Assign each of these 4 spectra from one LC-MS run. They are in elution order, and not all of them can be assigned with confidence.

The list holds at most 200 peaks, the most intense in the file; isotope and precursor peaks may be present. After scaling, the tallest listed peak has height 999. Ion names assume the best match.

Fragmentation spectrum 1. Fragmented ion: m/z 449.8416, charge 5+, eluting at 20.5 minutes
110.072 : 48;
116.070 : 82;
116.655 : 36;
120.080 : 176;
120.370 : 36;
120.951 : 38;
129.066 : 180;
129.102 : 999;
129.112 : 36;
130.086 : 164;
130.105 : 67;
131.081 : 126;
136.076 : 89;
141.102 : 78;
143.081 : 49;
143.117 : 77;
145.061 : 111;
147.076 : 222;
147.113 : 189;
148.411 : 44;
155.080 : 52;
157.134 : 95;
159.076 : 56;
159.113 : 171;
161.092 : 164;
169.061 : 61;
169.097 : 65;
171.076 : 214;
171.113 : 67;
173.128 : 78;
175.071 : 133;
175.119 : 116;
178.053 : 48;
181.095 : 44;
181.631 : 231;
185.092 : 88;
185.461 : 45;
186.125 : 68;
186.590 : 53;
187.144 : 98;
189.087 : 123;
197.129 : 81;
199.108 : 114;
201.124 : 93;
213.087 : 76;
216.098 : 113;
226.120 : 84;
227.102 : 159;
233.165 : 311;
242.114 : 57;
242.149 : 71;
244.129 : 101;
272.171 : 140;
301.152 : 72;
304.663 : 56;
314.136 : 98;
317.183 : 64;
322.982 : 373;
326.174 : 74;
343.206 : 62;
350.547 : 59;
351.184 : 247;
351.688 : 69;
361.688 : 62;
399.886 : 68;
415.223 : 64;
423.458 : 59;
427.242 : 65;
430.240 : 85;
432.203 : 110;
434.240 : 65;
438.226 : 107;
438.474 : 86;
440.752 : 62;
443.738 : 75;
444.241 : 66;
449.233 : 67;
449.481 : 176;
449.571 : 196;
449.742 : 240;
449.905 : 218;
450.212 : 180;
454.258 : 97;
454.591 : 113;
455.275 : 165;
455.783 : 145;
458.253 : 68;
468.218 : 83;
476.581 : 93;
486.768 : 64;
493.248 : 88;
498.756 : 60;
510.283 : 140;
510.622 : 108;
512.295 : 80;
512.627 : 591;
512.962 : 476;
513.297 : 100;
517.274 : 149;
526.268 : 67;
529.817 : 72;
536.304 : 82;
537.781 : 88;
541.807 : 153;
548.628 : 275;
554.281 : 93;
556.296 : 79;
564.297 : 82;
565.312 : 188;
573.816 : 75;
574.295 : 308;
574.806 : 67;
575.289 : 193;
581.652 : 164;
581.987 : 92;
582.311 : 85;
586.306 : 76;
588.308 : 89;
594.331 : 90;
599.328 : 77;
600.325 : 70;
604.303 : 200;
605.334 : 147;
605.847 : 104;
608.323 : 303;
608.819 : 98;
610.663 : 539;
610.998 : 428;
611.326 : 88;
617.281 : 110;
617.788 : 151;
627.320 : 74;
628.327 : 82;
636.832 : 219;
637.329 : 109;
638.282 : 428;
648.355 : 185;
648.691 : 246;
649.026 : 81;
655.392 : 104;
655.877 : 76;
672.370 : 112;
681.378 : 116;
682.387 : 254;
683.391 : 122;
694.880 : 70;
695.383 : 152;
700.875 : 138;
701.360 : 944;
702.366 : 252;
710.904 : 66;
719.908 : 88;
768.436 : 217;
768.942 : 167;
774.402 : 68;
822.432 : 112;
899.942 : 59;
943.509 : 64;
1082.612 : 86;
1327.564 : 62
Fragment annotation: 175.12 is y1, 272.17 is y2, 343.21 is y3, 430.24 is y4, 517.27 is y5, 604.30 is y6, 701.36 is y7, 351.18 is y7^2+, 443.74 is y8^2+, 537.78 is y10^2+, 588.31 is y11^2+, 636.83 is y12^2+, 700.88 is y13^2+, 510.28 is y14^3+, 822.43 is y15^2+, 548.63 is y15^3+, 581.65 is y16^3+, 610.66 is y17^3+, 648.36 is y18^3+, 175.07 is b2, 628.33 is y12-NH3^2+, 147.08 is a2, 216.10 is SGA internal, 242.15 is GAL internal, 129.11 is imm. R, 351.69 is y7^2+ isotope, 444.24 is y8^2+ isotope, 581.99 is y16^3+ isotope, 611.00 is y17^3+ isotope, 637.33 is y12^2+ isotope, 648.69 is y18^3+ isotope, 649.03 is y18^3+ 2nd isotope, 702.37 is y7 isotope
Suggested sequence: SSGALSVDKKPTSTK(cam)PSSSAPR
Assignment confidence: good, 85%
Order not shown by the fragments: G3-A4, S13-T14

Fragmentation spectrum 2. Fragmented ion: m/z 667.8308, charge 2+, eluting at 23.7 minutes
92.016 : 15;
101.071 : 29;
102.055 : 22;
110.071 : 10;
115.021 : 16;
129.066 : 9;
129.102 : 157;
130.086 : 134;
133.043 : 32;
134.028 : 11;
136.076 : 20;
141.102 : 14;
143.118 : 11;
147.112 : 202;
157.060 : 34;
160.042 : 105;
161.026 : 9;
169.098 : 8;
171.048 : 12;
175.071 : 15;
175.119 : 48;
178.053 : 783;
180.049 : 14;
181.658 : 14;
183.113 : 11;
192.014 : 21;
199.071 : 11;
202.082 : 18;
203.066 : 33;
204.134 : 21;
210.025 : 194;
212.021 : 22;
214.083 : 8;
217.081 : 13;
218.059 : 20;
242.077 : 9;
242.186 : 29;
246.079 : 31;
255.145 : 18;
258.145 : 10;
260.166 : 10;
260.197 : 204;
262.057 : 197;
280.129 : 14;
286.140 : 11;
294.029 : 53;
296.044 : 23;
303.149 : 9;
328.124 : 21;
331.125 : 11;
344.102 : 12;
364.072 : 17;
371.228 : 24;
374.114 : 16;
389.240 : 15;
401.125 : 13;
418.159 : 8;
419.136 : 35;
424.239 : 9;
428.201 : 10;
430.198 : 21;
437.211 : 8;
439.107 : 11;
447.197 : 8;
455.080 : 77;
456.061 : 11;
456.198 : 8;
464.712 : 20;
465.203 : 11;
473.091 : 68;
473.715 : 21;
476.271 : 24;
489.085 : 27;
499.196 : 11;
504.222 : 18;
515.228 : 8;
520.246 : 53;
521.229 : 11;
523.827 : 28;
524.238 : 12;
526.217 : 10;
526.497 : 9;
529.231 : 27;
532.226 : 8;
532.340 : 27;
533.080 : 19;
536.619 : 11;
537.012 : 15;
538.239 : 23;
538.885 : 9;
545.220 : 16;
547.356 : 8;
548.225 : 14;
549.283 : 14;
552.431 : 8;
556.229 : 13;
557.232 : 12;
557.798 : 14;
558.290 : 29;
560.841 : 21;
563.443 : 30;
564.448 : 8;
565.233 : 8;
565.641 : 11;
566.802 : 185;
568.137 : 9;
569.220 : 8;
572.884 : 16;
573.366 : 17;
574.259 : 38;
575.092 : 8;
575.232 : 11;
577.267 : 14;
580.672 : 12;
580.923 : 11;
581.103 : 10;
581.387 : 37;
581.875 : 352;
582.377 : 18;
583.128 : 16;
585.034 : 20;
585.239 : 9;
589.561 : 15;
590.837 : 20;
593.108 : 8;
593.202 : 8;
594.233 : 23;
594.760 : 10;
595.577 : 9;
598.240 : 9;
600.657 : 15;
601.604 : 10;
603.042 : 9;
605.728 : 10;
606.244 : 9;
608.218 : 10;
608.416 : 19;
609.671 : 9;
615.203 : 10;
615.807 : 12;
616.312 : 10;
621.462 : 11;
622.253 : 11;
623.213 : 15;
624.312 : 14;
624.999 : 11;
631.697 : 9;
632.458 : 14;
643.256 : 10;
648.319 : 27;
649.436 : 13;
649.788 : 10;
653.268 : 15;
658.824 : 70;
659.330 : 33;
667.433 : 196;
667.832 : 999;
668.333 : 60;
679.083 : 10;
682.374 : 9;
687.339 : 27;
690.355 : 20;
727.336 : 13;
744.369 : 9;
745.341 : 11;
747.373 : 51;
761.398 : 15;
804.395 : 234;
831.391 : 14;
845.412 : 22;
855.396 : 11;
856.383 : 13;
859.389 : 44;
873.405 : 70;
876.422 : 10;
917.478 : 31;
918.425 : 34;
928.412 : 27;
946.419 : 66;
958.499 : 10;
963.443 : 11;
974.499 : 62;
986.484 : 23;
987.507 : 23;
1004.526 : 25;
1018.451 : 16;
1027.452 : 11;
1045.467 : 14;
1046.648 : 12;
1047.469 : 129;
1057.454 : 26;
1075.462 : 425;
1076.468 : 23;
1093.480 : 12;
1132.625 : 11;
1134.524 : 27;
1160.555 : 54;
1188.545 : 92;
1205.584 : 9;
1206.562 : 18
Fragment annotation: 147.11 is y1, 260.20 is y2, 389.24 is y3, 476.27 is y4, 648.32 is y5, 761.40 is y6, 1004.53 is y8, 566.80 is y9^2+, 624.31 is y10^2+, 203.07 is b2, 331.13 is b3, 418.16 is b4, 574.26 is b5, 687.34 is b6, 859.39 is b7, 430.20 is b7^2+, 946.42 is b8, 473.72 is b8^2+, 1075.46 is b9, 538.24 is b9^2+, 1188.55 is b10, 129.10 is y1-H2O, 130.09 is y1-NH3, 242.19 is y2-H2O, 371.23 is y3-H2O, 744.37 is y6-NH3, 987.51 is y8-NH3, 557.80 is y9-H2O^2+, 558.29 is y9-NH3^2+, 615.81 is y10-NH3^2+, 401.13 is b4-NH3, 928.41 is b8-H2O, 464.71 is b8-H2O^2+, 465.20 is b8-NH3^2+, 1057.45 is b9-H2O, 529.23 is b9-H2O^2+, 175.07 is a2, 831.39 is a7, 918.43 is a8, 1047.47 is a9, 1160.56 is a10, 658.82 is prec-H2O^2+, 667.83 is prec^2+, 101.07 is imm. Q, 102.06 is imm. E, 616.31 is y10-NH3^2+ isotope, 659.33 is prec-H2O^2+ isotope, 668.33 is prec^2+ isotope, 1076.47 is b9 isotope
Suggested sequence: SDQSRLD(cam)SELK
Assignment confidence: good, 90%
Order not shown by the fragments: none

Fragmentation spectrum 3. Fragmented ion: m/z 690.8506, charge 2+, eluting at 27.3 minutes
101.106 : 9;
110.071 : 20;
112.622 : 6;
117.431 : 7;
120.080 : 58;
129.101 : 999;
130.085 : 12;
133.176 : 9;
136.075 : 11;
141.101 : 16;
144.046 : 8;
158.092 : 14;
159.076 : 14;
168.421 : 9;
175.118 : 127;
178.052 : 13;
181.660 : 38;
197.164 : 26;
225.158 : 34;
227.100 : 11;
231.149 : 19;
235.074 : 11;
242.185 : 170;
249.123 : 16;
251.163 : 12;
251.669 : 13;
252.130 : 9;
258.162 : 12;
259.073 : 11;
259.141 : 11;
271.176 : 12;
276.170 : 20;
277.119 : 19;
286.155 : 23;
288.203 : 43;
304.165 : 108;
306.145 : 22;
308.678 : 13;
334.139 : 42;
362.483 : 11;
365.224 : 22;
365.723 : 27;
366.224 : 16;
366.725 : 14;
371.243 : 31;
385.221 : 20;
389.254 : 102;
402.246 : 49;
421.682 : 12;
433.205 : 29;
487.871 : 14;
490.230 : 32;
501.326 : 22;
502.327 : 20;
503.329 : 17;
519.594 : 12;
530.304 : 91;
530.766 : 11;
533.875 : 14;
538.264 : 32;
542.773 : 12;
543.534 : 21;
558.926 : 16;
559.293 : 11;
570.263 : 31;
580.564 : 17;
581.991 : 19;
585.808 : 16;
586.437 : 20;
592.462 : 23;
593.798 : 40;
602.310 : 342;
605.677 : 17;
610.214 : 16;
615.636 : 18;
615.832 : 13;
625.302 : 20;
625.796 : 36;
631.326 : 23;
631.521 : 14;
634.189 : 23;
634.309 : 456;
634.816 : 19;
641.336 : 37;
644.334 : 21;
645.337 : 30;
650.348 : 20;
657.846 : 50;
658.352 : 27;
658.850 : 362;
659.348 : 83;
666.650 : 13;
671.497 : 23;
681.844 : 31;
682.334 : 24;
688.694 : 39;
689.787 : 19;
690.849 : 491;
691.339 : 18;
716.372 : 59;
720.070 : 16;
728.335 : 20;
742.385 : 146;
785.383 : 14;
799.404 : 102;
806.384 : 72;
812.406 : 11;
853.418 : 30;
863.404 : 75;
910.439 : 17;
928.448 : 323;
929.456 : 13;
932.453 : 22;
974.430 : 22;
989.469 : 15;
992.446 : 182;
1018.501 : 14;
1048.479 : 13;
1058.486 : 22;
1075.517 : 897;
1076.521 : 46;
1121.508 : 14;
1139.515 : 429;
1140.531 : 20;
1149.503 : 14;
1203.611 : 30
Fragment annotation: 175.12 is y1, 288.20 is y2, 402.25 is y3, 530.30 is y4, 716.37 is y5, 863.40 is y6, 992.45 is y7, 1139.52 is y8, 570.26 is y8^2+, 634.31 is y9^2+, 242.19 is b2, 389.25 is b3, 490.23 is b7^2+, 158.09 is y1-NH3, 271.18 is y2-NH3, 385.22 is y3-NH3, 799.40 is y6-CH4SO, 928.45 is y7-CH4SO, 974.43 is y7-H2O, 1075.52 is y8-CH4SO, 1121.51 is y8-H2O, 538.26 is y8-CH4SO^2+, 1203.61 is y9-CH4SO, 602.31 is y9-CH4SO^2+, 625.30 is y9-H2O^2+, 625.80 is y9-NH3^2+, 225.16 is b2-NH3, 371.24 is b3-H2O, 658.85 is prec-CH4SO^2+, 681.84 is prec-H2O^2+, 682.33 is prec-NH3^2+, 690.85 is prec^2+, 610.21 is FEM(ox)E(cam) internal, 101.11 is imm. K, 120.08 is imm. F, 634.82 is y9^2+ isotope, 659.35 is prec-CH4SO^2+ isotope, 929.46 is y7-CH4SO isotope, 1076.52 is y8-CH4SO isotope
Suggested sequence: IKFEM(ox)E(cam)QNLR
Assignment confidence: tentative, 60%
Other candidates: IKFE(cam)M(ox)EQNLR, speculative, 10%
The peaks do not settle the modification site.

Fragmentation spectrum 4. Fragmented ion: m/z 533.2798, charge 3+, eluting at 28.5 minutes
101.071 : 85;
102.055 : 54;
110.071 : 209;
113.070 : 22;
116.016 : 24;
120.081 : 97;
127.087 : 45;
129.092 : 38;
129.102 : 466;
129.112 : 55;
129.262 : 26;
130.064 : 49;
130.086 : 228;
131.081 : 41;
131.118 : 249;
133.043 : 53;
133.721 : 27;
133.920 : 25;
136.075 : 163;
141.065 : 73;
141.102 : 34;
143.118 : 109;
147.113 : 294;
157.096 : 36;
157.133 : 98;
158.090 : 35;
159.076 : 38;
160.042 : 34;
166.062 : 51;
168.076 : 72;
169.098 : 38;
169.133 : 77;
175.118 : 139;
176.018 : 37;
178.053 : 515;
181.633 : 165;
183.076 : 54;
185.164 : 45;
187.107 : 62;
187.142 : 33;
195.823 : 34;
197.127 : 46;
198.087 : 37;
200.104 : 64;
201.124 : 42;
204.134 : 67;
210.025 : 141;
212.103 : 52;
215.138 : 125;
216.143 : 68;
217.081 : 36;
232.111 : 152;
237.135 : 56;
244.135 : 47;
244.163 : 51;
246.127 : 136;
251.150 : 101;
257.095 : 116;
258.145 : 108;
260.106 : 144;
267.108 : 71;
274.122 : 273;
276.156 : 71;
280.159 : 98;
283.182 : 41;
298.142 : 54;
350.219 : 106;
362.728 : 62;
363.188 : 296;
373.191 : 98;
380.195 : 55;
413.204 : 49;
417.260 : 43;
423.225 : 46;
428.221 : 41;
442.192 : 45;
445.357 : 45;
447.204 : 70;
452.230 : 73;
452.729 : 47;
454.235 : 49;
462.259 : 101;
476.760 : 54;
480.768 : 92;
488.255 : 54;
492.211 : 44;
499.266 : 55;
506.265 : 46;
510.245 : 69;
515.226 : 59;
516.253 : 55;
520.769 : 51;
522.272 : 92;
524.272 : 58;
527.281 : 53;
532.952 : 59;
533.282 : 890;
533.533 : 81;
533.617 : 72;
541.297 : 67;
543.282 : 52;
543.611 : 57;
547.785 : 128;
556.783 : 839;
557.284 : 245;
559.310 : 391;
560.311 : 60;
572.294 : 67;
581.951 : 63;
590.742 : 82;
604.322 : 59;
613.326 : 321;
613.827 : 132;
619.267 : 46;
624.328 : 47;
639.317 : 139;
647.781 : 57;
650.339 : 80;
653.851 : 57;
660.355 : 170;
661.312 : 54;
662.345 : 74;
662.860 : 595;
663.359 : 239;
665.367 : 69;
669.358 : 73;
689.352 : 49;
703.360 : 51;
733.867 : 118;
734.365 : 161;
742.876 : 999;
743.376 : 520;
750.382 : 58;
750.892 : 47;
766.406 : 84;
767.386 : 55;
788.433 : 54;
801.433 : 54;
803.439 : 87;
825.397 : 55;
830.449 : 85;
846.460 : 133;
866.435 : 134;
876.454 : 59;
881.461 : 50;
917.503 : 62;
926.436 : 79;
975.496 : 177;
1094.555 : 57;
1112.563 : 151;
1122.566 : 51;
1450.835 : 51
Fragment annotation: 147.11 is y1, 276.16 is y2, 363.19 is y3, 462.26 is y4, 559.31 is y5, 280.16 is y5^2+, 660.36 is y6, 846.46 is y7, 975.50 is y8, 488.26 is y8^2+, 1112.56 is y9, 556.78 is y9^2+, 613.33 is y10^2+, 662.86 is y11^2+, 742.88 is y12^2+, 274.12 is b2, 373.19 is b3, 129.10 is y1-H2O, 130.09 is y1-NH3, 258.15 is y2-H2O, 541.30 is y5-H2O, 1094.56 is y9-H2O, 604.32 is y10-H2O^2+, 653.85 is y11-H2O^2+, 733.87 is y12-H2O^2+, 734.37 is b6-H2O, 246.13 is a2, 527.28 is prec-H2O^3+, 533.28 is prec^3+, 169.10 is VS-H2O internal, 169.13 is PV-CO internal, 187.11 is VS internal, 197.13 is PV internal, 217.08 is SE internal, 232.11 is C(cam)V-CO internal, 251.15 is LH internal, 260.11 is C(cam)V internal, 267.11 is HE internal, 350.22 is VLH internal, 380.20 is LHE internal, 413.20 is PVSE internal, 102.06 is imm. E, 110.07 is imm. H, 133.04 is imm. C(cam), 533.62 is prec^3+ isotope, 557.28 is y9^2+ isotope, 560.31 is y5 isotope, 613.83 is y10^2+ isotope, 663.36 is y11^2+ isotope, 743.38 is y12^2+ isotope
Suggested sequence: LC(cam)VLHEK(cm)TPVSEK
Assignment confidence: fair, 75%

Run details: The sample was sourced from Mus musculus. Recorded for this sample: material: keratinocytes; genotype: Cre-inducible TurboID-MAP3K1 transgenic. Digestion of the proteins employed trypsin. The measurements used Orbitrap Eclipse as the mass spectrometer and HCD for fragmentation.